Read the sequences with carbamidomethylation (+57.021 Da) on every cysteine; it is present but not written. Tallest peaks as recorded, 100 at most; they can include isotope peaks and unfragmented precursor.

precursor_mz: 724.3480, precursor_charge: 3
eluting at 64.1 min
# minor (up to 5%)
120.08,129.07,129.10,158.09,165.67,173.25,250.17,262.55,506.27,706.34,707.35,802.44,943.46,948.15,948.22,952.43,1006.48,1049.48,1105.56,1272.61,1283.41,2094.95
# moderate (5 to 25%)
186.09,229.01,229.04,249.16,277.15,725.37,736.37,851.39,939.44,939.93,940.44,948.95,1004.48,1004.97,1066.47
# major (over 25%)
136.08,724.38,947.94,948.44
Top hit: YLSEDRELVNTDTESFPR (0.90)
PTMs: none; Precursor error: +2.0 ppm; Intensity explained: 47%; Bonds covered: 8 of 17; Neutral mass: 2170.022 Da; Stretches of unproven order: S3-L8, T13-E14, S15-R18
Matched peaks: imm(F) = 120.08, imm(Y) = 136.08, y1-NH3 = 158.09, a2 = 249.16, b2 = 277.15, y4 = 506.27, y6 = 736.37, y7 = 851.39, y16-NH3++ = 939.44, y16++ = 947.94, y16++ M+1 = 948.44, y16++ M+2 = 948.95, y8 = 952.43, y17++ = 1004.48, b8 = 1006.48, y9 = 1066.47, b9 = 1105.56

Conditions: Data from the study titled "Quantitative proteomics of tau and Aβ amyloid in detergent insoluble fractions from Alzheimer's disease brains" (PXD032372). Sample source (organism): Homo sapiens. Experimental condition: material: frontal cortex; clinical group: Alzheimer's disease. Cleaved with trypsin. For these measurements the instrument was Orbitrap Eclipse and fragmentation was done by HCD.